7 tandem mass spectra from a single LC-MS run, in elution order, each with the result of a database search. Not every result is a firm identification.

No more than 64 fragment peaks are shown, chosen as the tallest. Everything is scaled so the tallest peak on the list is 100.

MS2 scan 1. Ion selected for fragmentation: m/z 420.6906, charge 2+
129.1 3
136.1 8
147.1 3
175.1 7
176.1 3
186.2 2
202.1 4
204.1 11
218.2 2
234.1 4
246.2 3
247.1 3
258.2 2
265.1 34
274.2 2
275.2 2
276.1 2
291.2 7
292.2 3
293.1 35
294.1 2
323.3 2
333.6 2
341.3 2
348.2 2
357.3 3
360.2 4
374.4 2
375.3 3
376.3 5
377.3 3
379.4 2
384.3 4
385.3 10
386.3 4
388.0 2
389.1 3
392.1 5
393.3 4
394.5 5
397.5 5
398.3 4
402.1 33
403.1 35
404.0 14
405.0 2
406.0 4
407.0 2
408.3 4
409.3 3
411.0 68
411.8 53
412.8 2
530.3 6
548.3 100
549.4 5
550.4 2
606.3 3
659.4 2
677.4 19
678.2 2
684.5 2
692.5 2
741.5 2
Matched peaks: 548.3: y5, 293.1: b2, 265.1: a2, 677.4: y6, 204.1: y2, 291.2: y3, 530.3: y5-H2O, 549.4: y5 iso1, 147.1: y1, 129.1: y1-H2O, 186.2: y2-H2O, 274.2: y3-NH3, 659.4: y6-H2O, 678.2: y6 iso1
Putative peptide: YEEQSGK
P(correct): 80%

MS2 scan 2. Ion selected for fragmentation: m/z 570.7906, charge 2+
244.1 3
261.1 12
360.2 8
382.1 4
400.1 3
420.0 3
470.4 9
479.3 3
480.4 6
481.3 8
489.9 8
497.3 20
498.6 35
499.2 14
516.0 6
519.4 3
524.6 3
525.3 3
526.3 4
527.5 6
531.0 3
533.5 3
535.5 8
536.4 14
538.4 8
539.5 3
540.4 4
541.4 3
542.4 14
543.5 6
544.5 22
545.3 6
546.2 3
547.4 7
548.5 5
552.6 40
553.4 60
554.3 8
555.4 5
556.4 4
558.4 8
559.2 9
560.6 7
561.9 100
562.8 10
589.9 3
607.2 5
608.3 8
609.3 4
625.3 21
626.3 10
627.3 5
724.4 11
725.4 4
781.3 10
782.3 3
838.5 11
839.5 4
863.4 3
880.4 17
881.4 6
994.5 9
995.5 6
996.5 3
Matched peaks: none made
Putative peptide: no confident match

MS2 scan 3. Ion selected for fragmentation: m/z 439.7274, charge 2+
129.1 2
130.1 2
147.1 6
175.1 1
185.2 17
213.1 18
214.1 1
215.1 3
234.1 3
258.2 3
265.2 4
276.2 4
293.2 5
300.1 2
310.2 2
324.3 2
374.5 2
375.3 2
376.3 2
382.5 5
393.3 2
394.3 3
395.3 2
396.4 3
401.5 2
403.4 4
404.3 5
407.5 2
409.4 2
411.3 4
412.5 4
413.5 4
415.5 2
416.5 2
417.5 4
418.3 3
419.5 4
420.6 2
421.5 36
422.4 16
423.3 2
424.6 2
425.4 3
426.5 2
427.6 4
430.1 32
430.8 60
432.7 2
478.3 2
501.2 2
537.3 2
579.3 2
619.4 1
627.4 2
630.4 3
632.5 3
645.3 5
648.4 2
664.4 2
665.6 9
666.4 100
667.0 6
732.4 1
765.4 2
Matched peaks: 666.4: y6, 430.8: precursor-H2O++, 213.1: b2, 185.2: a2, 147.1: y1, 645.3: b6, 234.1: y2, 765.4: y7, 579.3: y5, 300.1: b3
Putative peptide: LVSTEDSK
P(correct): 85%
Formula: C36H63N9O16 | Residues the ladder does not order: T4-D6

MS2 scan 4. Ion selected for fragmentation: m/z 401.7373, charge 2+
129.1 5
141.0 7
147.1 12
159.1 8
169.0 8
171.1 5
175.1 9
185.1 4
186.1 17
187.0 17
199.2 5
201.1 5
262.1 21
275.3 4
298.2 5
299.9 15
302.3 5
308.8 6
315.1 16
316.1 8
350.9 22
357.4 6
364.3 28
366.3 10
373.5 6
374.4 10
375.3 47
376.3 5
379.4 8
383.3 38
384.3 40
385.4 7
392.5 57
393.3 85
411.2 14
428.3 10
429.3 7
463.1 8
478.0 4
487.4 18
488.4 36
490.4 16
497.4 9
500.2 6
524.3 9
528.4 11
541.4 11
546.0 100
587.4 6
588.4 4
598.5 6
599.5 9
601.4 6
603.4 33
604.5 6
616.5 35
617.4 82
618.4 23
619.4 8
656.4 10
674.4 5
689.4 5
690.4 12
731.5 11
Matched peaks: 392.5: precursor-H2O++, 375.3: y3, 488.4: y4, 616.5: y5, 262.1: y2, 187.0: b2, 315.1: b3, 411.2: b4-NH3, 147.1: y1, 541.4: b5, 656.4: b6, 428.3: b4, 524.3: b5-NH3, 169.0: b2-H2O, 159.1: a2, 308.8: y5++, 129.1: y1-H2O, 376.3: y3 iso1, 298.2: b3-NH3
Putative peptide: SVQLLDK
P(correct): 75%

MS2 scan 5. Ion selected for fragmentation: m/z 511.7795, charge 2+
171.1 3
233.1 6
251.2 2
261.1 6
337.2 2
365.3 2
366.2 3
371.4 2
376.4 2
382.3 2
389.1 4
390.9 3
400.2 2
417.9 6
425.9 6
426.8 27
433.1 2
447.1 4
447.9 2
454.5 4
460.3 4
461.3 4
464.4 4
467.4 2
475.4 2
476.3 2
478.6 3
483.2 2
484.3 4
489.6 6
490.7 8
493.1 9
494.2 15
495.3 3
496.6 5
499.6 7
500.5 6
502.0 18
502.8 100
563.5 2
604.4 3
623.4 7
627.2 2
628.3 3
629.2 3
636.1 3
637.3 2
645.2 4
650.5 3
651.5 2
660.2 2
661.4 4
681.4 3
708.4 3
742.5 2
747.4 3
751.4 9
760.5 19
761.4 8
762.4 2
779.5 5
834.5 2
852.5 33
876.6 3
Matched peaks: 502.8: precursor-H2O++, 852.5: y7, 426.8: y7++, 751.4: y6, 623.4: y5, 460.3: y4, 171.1: b2, 876.6: b8, 747.4: b7, 834.5: y7-H2O, 382.3: b4-H2O, 400.2: b4
Putative peptide: AVTQYALEK
P(correct): 98%
Formula: C46H75N11O15 | Residues the ladder does not order: A1-V2, A6-L7

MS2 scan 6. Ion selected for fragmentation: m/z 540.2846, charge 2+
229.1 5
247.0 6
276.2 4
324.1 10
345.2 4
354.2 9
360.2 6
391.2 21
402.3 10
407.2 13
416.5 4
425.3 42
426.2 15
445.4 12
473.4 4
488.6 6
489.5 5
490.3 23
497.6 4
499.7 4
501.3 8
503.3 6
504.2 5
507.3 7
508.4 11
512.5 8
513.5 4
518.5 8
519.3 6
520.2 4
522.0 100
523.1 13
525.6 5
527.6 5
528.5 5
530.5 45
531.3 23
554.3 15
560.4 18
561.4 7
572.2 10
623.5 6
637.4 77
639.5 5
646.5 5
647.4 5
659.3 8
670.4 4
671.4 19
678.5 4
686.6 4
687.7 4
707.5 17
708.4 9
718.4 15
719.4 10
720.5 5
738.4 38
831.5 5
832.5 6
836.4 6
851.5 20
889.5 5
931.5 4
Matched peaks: 637.4: y5, 425.3: b4-H2O, 738.4: y6, 490.3: y4, 391.2: y3, 851.5: y7, 671.4: b6-H2O, 426.2: b4-H2O iso1, 324.1: b3-H2O, 276.2: y2
Putative peptide: EVLTFVDEK
P(correct): 98%
Formula: C49H78N10O17 | Residues the ladder does not order: E1-V2, E8-K9

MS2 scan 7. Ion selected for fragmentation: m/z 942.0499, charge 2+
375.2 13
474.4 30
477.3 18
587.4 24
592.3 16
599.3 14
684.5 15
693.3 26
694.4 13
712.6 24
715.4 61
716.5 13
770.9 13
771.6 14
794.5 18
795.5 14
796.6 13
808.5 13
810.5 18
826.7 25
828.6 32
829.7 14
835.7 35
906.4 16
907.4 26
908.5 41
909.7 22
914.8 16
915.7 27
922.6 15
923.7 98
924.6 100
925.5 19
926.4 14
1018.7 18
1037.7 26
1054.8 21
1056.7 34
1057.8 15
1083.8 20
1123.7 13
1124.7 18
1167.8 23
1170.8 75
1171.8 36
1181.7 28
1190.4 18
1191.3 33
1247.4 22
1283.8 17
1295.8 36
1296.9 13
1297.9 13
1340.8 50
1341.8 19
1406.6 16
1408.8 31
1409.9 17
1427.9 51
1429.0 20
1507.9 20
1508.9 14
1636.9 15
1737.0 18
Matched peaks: none made
Putative peptide: no reliable match

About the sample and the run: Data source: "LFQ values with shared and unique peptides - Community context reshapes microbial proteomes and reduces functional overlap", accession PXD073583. Cleaved with trypsin. Fragmentation type: CID. Fragment m/z values are accurate only to about 0.5.